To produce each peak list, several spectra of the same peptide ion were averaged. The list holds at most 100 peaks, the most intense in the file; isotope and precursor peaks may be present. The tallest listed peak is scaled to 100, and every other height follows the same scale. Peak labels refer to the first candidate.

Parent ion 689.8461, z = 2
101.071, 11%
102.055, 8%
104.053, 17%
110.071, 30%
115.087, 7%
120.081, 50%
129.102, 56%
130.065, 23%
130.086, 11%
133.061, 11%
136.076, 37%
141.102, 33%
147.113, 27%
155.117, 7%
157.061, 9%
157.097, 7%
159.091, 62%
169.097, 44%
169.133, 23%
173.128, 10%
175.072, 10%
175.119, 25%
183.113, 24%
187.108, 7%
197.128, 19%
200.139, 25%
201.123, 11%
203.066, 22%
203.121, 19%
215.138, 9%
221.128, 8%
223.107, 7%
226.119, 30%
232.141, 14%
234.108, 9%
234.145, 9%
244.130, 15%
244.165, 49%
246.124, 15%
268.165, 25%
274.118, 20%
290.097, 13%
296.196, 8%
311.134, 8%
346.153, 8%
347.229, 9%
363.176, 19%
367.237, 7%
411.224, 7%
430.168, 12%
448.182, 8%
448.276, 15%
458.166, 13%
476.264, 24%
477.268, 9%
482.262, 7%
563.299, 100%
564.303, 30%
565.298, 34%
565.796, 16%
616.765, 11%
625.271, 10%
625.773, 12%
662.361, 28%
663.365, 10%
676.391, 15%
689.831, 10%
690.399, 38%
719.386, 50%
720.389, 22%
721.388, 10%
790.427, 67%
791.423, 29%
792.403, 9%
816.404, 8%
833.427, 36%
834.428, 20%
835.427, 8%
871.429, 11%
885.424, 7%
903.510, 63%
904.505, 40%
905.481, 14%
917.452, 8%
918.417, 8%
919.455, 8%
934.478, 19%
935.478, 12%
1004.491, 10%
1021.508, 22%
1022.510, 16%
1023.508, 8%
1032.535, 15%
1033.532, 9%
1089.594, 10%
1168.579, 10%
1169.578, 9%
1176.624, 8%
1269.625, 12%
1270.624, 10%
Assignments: 563.299 y(5), 790.427 y(7), 903.510 y(8), 159.091 W immonium, 129.102 y(1)-H2O, 904.505 y(8) isotope, 564.303 y(5) isotope, 791.423 y(7) isotope, 147.113 y(1), 203.066 b(2), 448.276 y(4), 676.391 y(6), 290.097 b(3), 458.166 b(4)-H2O, 130.086 y(1)-NH3, 175.072 a(2), 1089.594 y(9), 347.229 y(3), 1176.624 y(10)
Ranking:
1) SDSWLNIDTSIK, probability 0.99
Modified residues: none
Formula: C60H95N15O22

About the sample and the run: Organism(s): Escherichia coli. The method of fragmentation was HCD.